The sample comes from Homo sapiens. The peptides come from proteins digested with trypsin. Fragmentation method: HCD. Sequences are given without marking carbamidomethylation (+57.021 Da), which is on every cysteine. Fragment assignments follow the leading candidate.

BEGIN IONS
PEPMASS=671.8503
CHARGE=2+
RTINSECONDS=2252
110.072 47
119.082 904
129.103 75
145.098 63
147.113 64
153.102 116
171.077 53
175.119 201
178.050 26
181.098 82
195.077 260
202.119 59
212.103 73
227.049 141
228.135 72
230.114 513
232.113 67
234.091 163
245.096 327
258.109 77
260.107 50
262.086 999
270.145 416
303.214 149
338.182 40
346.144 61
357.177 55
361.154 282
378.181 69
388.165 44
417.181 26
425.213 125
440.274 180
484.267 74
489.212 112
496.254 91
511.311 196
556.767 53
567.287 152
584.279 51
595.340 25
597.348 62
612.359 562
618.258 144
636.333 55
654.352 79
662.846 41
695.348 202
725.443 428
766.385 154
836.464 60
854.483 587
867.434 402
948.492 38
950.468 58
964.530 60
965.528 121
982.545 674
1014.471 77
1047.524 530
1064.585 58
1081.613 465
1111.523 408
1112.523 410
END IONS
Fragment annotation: 147.113 is y1 +K; 303.214 is y2 +R; 440.274 is y3 +H; 511.311 is y4 +A; 612.359 is y5 +T; 725.443 is y6 +I; 854.483 is y7 +E; 982.545 is y8 +Q; 1081.613 is y9 +V; 262.086 is b2 +TC; 361.154 is b3 +V; 489.212 is b4 +Q; 618.258 is b5 +E; 129.103 is y1-H2O; 964.530 is y8-H2O; 1064.585 is y9-NH3; 234.091 is a2; 662.846 is precursor-H2O++; 228.135 is int VQ; 230.114 is int QE-CO; 232.113 is int CV-CO; 258.109 is int QE; 260.107 is int CV; 357.177 is int VQE; 388.165 is int CVQ; 110.072 is immonium H
Top candidate: TCVQEITAHRK, 0.99
PTMs: only the fixed ones | Backbone bonds with an ion: 9 of 10 | Order not shown by the fragments: T1-C2